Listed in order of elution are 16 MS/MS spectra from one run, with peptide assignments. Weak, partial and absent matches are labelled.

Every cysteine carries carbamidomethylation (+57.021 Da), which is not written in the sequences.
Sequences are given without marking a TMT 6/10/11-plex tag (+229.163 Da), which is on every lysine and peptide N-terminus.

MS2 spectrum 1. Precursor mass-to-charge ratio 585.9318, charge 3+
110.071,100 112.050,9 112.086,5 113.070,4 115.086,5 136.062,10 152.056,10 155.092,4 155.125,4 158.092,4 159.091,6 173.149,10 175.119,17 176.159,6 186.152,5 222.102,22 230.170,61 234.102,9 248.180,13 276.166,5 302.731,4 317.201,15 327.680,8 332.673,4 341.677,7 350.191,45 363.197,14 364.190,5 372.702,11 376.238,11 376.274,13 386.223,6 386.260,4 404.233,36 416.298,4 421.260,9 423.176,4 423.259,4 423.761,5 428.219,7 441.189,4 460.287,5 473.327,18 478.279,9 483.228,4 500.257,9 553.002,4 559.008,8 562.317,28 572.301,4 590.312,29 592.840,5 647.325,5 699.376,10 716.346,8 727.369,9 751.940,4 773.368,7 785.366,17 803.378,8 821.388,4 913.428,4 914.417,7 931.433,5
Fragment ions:
y1 +R 175.119
y2 +T 276.166
y3 +S 363.197
y4 +H 500.257
y5 +F 647.325
b1 +S 317.201
b2 +S 404.233
b3 +W 590.312
b4 +H 727.369
b4++ 364.190
b5++ +Q 428.219
y1-NH3 158.092
y4-NH3 483.228
y6-H3PO4 716.346
y7-H3PO4 803.378
y8-H3PO4 931.433
b2-H2O 386.223
b3-H2O 572.301
a2 376.238
a3 562.317
a4 699.376
immonium H 110.071
immonium R-NH3 112.086
immonium W 159.091
whole tag 230.170
Proposed peptides:
1. SSWHQSS(+79.97)FHSTR	85%
2. SSWHQS(+79.97)SFHSTR	10%
Same sequence; the site is what is uncertain.
Elemental formula: C70[13C]4H108N22[15N]O25P
Error: +0.4 ppm
Bonds covered: 10 of 11
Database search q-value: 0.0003
Protein: Plakophilin-2 (PKP2, Q99959)

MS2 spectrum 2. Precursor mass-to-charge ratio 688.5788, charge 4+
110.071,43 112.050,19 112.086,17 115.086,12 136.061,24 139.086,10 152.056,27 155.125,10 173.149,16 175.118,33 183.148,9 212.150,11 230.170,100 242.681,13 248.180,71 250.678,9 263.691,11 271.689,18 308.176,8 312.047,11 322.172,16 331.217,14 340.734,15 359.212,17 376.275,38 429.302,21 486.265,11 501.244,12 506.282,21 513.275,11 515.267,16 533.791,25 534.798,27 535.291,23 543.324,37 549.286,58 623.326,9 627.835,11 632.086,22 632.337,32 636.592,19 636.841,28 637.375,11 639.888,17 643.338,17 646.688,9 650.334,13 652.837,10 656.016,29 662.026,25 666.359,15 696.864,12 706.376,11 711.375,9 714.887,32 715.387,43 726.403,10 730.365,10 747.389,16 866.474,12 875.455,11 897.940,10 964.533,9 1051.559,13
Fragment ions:
y1 +R 175.118
y5 543.324
y9++ 486.265
y10++ +P 534.798
b1 +E 359.212
b2 +F 506.282
b3 +H 643.338
b3++ 322.172
b4 +S 730.365
y10-NH3 1051.559
b8-H3PO4++ 549.286
a1 331.217
int PGSQRP 623.326
immonium H 110.071
immonium R-NH3 112.086
whole tag 230.170
Proposed peptides:
1. EFHSAGRT(+79.97)PPM(+15.99)M(+15.99)PGSQRPLSAR	80%
2. EFHS(+79.97)AGRTPPM(+15.99)M(+15.99)PGSQRPLSAR	10%
Same sequence; the site is what is uncertain.
Protein: Erbin (ERBIN, Q96RT1)

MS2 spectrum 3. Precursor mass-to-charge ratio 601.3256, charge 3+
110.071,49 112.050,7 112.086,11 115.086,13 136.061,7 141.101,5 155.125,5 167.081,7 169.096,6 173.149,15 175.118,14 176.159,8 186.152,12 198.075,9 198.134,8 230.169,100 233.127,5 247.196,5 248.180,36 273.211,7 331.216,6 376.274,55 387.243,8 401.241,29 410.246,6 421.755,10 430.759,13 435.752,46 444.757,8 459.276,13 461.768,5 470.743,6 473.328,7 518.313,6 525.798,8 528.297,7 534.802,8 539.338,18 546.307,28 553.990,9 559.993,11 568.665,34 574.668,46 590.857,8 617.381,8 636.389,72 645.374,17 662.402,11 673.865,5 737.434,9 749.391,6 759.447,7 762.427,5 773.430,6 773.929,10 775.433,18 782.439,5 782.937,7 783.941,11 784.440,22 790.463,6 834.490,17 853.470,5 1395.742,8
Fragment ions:
y1 +K 376.274
y2 +Y 539.338
y3 +P 636.389
y4 +T 737.434
y5 +P 834.490
b1 +T 331.216
b2 +Q 459.276
b3 +S 546.307
b4 +V 645.374
b5++ +R 401.241
b3-H2O 528.297
b6-H3PO4++ 435.752
b8-H3PO4++ 534.802
a3 518.313
a4 617.381
p-H3PO4+++ 568.665
immonium R-NH3 112.086
whole tag 230.169
Proposed peptides:
1. TQSVRS(+79.97)PTPYK	99%
Elemental formula: C71[13C]8H131N18[15N]2O25P
Error: +0.5 ppm
Bonds covered: 10 of 10
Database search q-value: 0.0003
Protein: 1-phosphatidylinositol 3-phosphate 5-kinase (PIKFYVE, Q9Y2I7)

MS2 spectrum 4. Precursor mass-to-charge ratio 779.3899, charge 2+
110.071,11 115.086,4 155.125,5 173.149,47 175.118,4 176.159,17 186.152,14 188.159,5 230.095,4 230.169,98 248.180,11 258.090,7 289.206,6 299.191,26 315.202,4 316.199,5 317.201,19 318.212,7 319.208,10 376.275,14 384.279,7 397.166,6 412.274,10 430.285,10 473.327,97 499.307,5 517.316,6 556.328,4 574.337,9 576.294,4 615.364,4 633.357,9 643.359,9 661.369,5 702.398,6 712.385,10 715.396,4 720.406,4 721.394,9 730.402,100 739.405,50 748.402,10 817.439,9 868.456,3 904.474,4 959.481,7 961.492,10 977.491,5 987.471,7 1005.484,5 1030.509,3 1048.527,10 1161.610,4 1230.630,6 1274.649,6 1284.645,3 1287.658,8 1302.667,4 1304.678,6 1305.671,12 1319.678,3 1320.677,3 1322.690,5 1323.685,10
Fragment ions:
y1 +K 376.275
y2 +P 473.327
y3 +C 633.357
y4 +P 730.402
y5 +S 817.439
y6 +S 904.474
y7 +G 961.492
y8 +S 1048.527
y9 +L 1161.610
b1 +S(+79.97) 397.166
y8-H2O 1030.509
b2-H3PO4 412.274
b3-H3PO4 499.307
b4-H3PO4 556.328
b5-H3PO4 643.359
b8-H3PO4 987.471
whole tag 230.169
Proposed peptides:
1. S(+79.97)LSGSSPCPK	80%
2. SLSGSS(+79.97)PCPK	10%
3. SLS(+79.97)GSSPCPK	5%
Same sequence; the site is what is uncertain.
Protein: Serine/arginine repetitive matrix protein 2 (SRRM2, Q9UQ35)

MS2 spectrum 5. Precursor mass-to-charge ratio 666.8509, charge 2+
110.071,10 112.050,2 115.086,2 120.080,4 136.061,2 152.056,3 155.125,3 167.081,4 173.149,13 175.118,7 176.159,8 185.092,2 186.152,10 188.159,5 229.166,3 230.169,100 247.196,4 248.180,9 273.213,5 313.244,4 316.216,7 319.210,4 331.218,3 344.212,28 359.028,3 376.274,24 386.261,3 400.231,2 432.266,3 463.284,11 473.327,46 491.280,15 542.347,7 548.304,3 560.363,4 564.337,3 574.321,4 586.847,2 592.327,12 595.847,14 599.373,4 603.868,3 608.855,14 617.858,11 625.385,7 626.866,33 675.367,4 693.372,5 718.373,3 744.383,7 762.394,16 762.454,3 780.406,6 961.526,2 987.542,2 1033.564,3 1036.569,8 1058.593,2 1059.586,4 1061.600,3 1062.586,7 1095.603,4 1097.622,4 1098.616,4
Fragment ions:
y1 +K 376.274
y2 +P 473.327
b1 +N 344.212
b2 +F 491.280
b3 +T 592.327
b4 +T 693.372
y3-H3PO4 542.347
b3-H2O 574.321
b4-H2O 675.367
b5-H3PO4 762.394
a1 316.216
a2 463.284
a3 564.337
p-H3PO4++ 617.858
immonium F 120.080
whole tag 230.169
Proposed peptides:
1. NFTTS(+79.97)PK	95%
Elemental formula: C51[13C]8H96N11[15N]2O19P
Error: -1.5 ppm
Bonds covered: 6 of 6
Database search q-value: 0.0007
Protein: Ubiquitin carboxyl-terminal hydrolase 4 (USP4, Q13107)

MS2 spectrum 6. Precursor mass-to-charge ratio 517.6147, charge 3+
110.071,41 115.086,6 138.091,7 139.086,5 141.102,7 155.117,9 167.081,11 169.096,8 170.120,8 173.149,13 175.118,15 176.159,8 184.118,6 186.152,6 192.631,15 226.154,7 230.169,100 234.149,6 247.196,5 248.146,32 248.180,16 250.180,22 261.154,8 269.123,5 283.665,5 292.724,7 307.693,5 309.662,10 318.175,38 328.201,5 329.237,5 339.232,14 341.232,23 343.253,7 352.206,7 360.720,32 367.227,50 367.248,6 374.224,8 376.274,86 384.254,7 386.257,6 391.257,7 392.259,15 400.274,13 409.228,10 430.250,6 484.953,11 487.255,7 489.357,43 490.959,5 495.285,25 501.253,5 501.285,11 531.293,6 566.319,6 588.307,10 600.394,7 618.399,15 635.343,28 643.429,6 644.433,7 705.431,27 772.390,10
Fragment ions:
y1 +K 376.274
y2 +L 489.357
y3 +E 618.399
y4 +S 705.431
b1 +H 367.227
b1++ 184.118
b2 +Q 495.285
b2++ 248.146
b3 +A 566.319
b3++ 283.665
y3-H2O 600.394
b4-H3PO4 635.343
b4-H3PO4++ 318.175
a1 339.232
p-H3PO4+++ 484.953
immonium H 110.071
whole tag 230.169
Proposed peptides:
1. HQAS(+79.97)ISELK	99%
Elemental formula: C59[13C]8H114N15[15N]2O22P
Error: -3.1 ppm
Bonds covered: 7 of 8
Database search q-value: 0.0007
Protein: Band 4.1-like protein 2 (EPB41L2, O43491)

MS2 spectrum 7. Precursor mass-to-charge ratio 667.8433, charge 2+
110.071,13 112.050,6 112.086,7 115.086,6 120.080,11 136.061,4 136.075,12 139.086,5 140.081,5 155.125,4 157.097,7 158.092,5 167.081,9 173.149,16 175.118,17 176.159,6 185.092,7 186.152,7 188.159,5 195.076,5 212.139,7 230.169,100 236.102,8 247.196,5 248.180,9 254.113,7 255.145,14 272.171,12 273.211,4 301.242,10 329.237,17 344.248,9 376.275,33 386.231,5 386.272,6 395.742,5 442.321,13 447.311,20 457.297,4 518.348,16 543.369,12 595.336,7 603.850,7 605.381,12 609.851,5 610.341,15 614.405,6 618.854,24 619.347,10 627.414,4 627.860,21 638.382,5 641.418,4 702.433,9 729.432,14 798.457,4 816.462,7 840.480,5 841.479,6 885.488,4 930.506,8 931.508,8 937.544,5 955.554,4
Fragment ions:
y1 +R 175.118
y2 +P 272.171
b1 +R 386.272
y1-NH3 158.092
y2-NH3 255.145
p-H3PO4++ 618.854
immonium R-NH3 112.086
immonium F 120.080
immonium Y 136.075
whole tag 230.169
Proposed peptides:
1. RS(+79.97)SLYFPR	40%
2. RSS(+79.97)LYFPR	30%
3. RSSLY(+79.97)FPR	20%
Same sequence; the site is what is uncertain.
Protein: F-BAR and double SH3 domains protein 2 (FCHSD2, O94868)

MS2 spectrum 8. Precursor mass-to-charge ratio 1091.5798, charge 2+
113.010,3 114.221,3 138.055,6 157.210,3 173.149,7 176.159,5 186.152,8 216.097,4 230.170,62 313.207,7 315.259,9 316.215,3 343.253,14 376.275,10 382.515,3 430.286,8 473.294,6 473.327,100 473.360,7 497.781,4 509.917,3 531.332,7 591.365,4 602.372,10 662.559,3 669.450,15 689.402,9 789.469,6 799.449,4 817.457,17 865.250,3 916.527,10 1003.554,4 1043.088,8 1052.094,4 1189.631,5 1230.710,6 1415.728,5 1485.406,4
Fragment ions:
y1 +K 376.275
y2 +P 473.327
y4 +PV 669.450
b1 +I 343.253
b2 +S 430.286
b3 +T 531.332
b4 +A 602.372
b5 +S 689.402
b6 +Q 817.457
b7 +V 916.527
b8 +S 1003.554
b6-H2O 799.449
b13-H3PO4 1415.728
a1 315.259
a6 789.469
int SQ 216.097
whole tag 230.170
Proposed peptides:
1. ISTASQVSQGTGS(+79.97)PVPK	85%
2. ISTASQVSQGT(+79.97)GSPVPK	10%
Same sequence; the site is what is uncertain.
Elemental formula: C85[13C]8H159N22[15N]2O33P
Error: +0.1 ppm
Bonds covered: 11 of 16
Protein: YEATS domain-containing protein 2 (YEATS2, Q9ULM3)

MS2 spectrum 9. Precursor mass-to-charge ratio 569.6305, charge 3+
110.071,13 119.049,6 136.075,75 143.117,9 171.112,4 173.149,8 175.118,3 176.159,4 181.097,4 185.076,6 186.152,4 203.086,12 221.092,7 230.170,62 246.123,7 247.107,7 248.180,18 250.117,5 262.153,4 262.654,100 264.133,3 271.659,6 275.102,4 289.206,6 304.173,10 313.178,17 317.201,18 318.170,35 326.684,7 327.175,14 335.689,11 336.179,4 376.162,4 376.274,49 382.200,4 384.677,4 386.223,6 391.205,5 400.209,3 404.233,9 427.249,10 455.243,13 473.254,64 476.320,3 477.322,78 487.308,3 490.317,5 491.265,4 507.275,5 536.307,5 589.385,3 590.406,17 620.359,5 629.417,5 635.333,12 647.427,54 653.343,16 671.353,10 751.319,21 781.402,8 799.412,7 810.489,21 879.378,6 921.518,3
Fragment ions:
y1 +K 376.274
y2 +T 477.322
y3 +L 590.406
y4 +G 647.427
y5 +Y 810.489
b1 +S 317.201
b2 +S 404.233
y4-H2O 629.417
y6-NH3 921.518
b2-H2O 386.223
b3-H3PO4 473.254
b5-H3PO4 671.353
b5-H2O 751.319
b6-H3PO4 799.412
b6-H2O 879.378
a1 289.206
int GL-CO 143.117
int GL 171.112
int YG 221.092
immonium Y 136.075
whole tag 230.170
Proposed peptides:
1. SSS(+79.97)PTQYGLTK	85%
2. SSSPT(+79.97)QYGLTK	10%
Same sequence; the site is what is uncertain.
Elemental formula: C66[13C]8H122N15[15N]2O26P
Error: +0.2 ppm
Bonds covered: 7 of 10
Protein: Mitogen-activated protein kinase kinase kinase 20 (MAP3K20, Q9NYL2)

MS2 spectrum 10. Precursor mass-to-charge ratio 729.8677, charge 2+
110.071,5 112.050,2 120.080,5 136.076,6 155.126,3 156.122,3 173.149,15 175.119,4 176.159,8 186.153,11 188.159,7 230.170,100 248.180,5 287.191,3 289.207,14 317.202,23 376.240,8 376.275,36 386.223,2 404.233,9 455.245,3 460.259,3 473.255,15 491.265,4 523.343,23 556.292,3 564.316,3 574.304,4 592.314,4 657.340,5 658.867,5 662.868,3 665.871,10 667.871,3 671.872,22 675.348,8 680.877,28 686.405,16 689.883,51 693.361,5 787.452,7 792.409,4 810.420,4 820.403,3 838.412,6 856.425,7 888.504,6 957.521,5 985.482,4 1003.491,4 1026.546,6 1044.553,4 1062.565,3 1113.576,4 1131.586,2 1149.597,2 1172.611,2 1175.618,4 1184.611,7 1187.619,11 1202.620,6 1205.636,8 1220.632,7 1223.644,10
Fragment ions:
y1 +K 376.275
y2 +F 523.343
y3 +Y 686.405
y4 +T 787.452
y5 +T 888.504
b1 +S 317.202
b2 +S 404.233
y6-H3PO4 957.521
y7-H3PO4 1044.553
b2-H2O 386.223
b3-H3PO4 473.255
b4-H3PO4 574.304
b5-H3PO4 675.348
b6-H3PO4 838.412
b7-H3PO4 985.482
a1 289.207
a2 376.240
p-H3PO4++ 680.877
immonium F 120.080
immonium Y 136.076
whole tag 230.170
Proposed peptides:
1. SSS(+79.97)TTYFK	50%
2. SSST(+79.97)TYFK	30%
3. SSSTT(+79.97)YFK	15%
Same sequence; the site is what is uncertain.
Protein: Adhesion G-protein coupled receptor G6 (ADGRG6, Q86SQ4)

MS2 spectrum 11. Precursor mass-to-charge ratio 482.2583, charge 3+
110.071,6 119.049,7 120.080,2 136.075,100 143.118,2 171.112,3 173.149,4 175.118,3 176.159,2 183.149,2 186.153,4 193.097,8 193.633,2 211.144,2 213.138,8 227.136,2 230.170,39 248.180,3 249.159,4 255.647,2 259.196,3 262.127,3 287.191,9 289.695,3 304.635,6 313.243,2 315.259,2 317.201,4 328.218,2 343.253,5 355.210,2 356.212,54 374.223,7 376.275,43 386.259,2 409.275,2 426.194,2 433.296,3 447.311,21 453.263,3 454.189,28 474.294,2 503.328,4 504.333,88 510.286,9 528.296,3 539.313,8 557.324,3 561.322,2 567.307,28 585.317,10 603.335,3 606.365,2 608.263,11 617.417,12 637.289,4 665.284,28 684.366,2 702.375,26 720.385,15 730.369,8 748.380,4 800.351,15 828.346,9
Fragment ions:
y1 +K 376.275
y2 +A 447.311
y3 +G 504.333
y4 +L 617.417
b1 +G 287.191
b2 +S(+79.97) 454.189
b4 +PG 608.263
b5 +G 665.284
b6 +Y 828.346
b2-H3PO4 356.212
b3-H3PO4 453.263
b4-H3PO4 510.286
b5-H3PO4 567.307
b6-H3PO4 730.369
a1 259.196
a2 426.194
a5 637.289
a6 800.351
int LG-CO 143.118
int LG 171.112
immonium Y 136.075
whole tag 230.170
Proposed peptides:
1. GS(+79.97)PGGYLGAK	99%
Elemental formula: C56[13C]8H104N13[15N]2O20P
Error: +0.1 ppm
Bonds covered: 8 of 9
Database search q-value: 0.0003
Protein: Glycylpeptide N-tetradecanoyltransferase 2 (NMT2, O60551)

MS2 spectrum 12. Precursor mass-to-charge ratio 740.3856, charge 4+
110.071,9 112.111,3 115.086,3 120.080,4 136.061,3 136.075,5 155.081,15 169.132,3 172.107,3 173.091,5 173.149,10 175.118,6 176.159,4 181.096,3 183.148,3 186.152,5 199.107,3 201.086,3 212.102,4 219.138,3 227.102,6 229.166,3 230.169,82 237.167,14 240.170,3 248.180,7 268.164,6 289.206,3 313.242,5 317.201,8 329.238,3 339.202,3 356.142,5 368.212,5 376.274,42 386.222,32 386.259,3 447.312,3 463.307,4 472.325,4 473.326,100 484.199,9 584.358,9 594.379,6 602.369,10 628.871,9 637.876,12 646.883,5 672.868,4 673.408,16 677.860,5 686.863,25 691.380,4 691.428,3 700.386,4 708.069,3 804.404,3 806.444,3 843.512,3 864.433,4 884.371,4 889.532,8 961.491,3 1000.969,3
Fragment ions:
y1 +K 376.274
y2 +P 473.326
y2++ 237.167
y3 +E 602.369
y4 +A 673.408
y6 +GL 843.512
b1 +S 317.201
b2 +S(+79.97) 484.199
b8++ 686.863
b11++ +PEE 864.433
y3-H2O 584.358
b2-H3PO4 386.222
b6-H3PO4 804.404
b6-H2O 884.371
b8-H3PO4++ 637.876
b8-H2O++ 677.860
b14-H2O++ 1000.969
a1 289.206
int GP 155.081
int AE-CO 173.091
int PE-CO 199.107
int AE 201.086
int GPG 212.102
int PE 227.102
int PGL 268.164
int PGLA 339.202
int PEE 356.142
int PYGTLK 889.532
immonium Y 136.075
whole tag 230.169
Proposed peptides:
1. SS(+79.97)PYGTLKPEEM(+15.99)SGPGLAEPK	98%
Elemental formula: C119[13C]12H212N26[15N]3O43PS
Error: +2.3 ppm
Bonds covered: 9 of 20
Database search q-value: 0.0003
Protein: Protein PRRC2B (PRRC2B, Q5JSZ5)

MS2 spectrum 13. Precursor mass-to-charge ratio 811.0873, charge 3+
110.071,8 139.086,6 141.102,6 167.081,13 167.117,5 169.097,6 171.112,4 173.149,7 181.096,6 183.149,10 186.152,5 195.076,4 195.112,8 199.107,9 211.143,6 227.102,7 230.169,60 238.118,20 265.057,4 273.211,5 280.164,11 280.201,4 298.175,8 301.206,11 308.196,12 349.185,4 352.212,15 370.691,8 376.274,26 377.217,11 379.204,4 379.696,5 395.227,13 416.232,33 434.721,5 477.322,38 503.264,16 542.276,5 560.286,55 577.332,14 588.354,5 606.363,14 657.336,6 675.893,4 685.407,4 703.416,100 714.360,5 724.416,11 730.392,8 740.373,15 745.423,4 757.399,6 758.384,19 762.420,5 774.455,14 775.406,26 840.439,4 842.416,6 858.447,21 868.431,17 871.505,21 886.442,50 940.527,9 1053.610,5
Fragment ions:
y1 +K 376.274
y2 +T 477.322
y3 +E 606.363
y4 +P 703.416
y4++ 352.212
y5 +A 774.455
y6 +P 871.505
b1 +A 301.206
b2 +D 416.232
b3 +S 503.264
b4 +G 560.286
b5 +P 657.336
b6 +T 758.384
b7 +Q 886.442
y3-H2O 588.354
y4-H2O 685.407
y7-H3PO4 940.527
y8-H3PO4 1053.610
y11-H3PO4++ 675.893
y12-H3PO4++ 724.416
b4-H2O 542.276
b6-H2O 740.373
b7-H2O 868.431
a1 273.211
a6 730.392
a7 858.447
int PA-CO 141.102
int PP-CO 167.117
int PA 169.097
int PT-CO 171.112
int PT-H2O 181.096
int PL-CO 183.149
int PP 195.112
int PT 199.107
int PL 211.143
int PE 227.102
int S(+79.97)P 265.057
int PLS-H2O 280.164
int PLS 298.175
int PPL 308.196
int PPLS 395.227
whole tag 230.169
Proposed peptides:
1. ADSGPTQPPLSLS(+79.97)PAPETK	95%
Elemental formula: C98[13C]8H174N23[15N]2O37P
Error: -2.0 ppm
Bonds covered: 13 of 18
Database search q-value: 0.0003
Protein: Protein transport protein Sec16A (SEC16A, O15027)

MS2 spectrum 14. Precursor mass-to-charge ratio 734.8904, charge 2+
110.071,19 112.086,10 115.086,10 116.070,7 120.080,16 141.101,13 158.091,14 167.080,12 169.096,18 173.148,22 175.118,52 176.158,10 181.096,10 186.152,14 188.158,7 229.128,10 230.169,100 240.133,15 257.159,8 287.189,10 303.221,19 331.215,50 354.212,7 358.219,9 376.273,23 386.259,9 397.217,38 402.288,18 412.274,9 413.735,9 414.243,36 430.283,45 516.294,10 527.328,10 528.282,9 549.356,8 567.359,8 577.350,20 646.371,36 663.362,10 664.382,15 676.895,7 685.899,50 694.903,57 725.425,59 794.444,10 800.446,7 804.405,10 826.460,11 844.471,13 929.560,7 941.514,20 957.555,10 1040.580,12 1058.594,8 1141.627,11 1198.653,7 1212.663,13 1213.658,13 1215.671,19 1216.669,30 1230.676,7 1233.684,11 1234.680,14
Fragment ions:
y1 +R 175.118
y4 +PAA 414.243
y5 +L 527.328
y7 +PT 725.425
b1 +T 331.215
b2 +V 430.283
b3 +F 577.350
y1-NH3 158.091
y2-NH3 229.128
y4-NH3 397.217
y7-H2O++ 354.212
y8-H3PO4 794.444
y9-H3PO4 941.514
y10-H3PO4 1040.580
b2-H2O 412.274
b4-H3PO4 646.371
b6-H3PO4 844.471
b7-H3PO4 957.555
a1 303.221
a2 402.288
a3 549.356
p-H3PO4++ 685.899
int PA-CO 141.101
int PA 169.096
int PAA 240.133
immonium R-NH3 112.086
immonium F 120.080
whole tag 230.169
Proposed peptides:
1. TVFS(+79.97)PTLPAAR	85%
2. TVFSPT(+79.97)LPAAR	15%
Same sequence; the site is what is uncertain.
Elemental formula: C61[13C]4H107N15[15N]O20P
Error: -1.9 ppm
Bonds covered: 7 of 10
Protein: Zinc finger CCCH-type antiviral protein 1 (ZC3HAV1, Q7Z2W4)

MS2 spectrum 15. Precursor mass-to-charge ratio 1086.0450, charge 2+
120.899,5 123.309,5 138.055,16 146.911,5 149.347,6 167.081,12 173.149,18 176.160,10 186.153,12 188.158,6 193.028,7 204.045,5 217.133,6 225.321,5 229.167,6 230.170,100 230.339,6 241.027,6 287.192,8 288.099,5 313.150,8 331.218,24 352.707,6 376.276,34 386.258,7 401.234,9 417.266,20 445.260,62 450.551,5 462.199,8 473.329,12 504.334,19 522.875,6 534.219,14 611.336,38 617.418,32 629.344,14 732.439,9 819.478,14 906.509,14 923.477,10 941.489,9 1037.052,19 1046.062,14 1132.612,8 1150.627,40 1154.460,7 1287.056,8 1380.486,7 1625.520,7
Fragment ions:
y1 +K 376.276
y2 +Q 504.334
y3 +L 617.418
y4 +D 732.439
y5 +S 819.478
y6 +S 906.509
y8 +PF 1150.627
b1 +T 331.218
b2 +N 445.260
b4 +PS 629.344
y8-H2O 1132.612
b4-H2O 611.336
b7-H3PO4 923.477
a2 417.266
p-H3PO4++ 1037.052
int PFSSD 534.219
whole tag 230.170
Proposed peptides:
1. TNPSPT(+79.97)NPFSSDLQK	80%
2. TNPS(+79.97)PTNPFSSDLQK	15%
Same sequence; the site is what is uncertain.
Protein: Protein numb homolog (NUMB, P49757)

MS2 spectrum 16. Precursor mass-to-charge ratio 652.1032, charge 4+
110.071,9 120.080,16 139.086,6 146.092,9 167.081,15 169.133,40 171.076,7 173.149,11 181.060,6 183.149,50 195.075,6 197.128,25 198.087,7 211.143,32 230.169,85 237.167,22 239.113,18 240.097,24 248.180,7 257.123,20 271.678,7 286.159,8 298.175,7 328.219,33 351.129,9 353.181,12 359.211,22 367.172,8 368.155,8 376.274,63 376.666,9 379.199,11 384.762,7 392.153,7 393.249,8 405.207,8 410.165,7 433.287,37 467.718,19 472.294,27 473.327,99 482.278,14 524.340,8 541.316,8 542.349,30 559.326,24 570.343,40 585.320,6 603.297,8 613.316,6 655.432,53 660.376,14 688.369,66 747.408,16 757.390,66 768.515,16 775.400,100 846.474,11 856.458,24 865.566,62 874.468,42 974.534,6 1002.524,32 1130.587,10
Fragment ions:
y1 +K 376.274
y2 +P 473.327
y2++ 237.167
y6++ 482.278
b1 +E 359.211
b2 +L 472.294
b3 +S 559.326
b4 +E 688.369
b5 +S 775.400
b6 +V 874.468
b7 +Q 1002.524
b8 +Q 1130.587
y3-H3PO4 542.349
y3-H3PO4++ 271.678
y4-H3PO4 655.432
y4-H3PO4++ 328.219
y5-H3PO4 768.515
y5-H3PO4++ 384.762
y6-H3PO4 865.566
y6-H3PO4++ 433.287
b3-H2O 541.316
b5-H2O 757.390
b6-H2O 856.458
a4 660.376
a5 747.408
a6 846.474
a7 974.534
int PV-CO 169.133
int PL-CO 183.149
int PV 197.128
int PL 211.143
int QQ 257.123
int TPV 298.175
whole tag 230.169
Proposed peptides:
1. ELSESVQQQSTPVPLIS(+79.97)PK	99%
Elemental formula: C106[13C]8H192N25[15N]2O39P
Error: +0.7 ppm
Bonds covered: 11 of 18
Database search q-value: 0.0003
Protein: MYND-type zinc finger-containing chromatin reader ZMYND8 (ZMYND8, Q9ULU4)

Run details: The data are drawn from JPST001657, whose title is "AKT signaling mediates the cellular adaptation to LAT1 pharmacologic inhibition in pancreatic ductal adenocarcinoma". The sample analysed here came from Homo sapiens. The protease used was trypsin. MS/MS acquired on Q Exactive.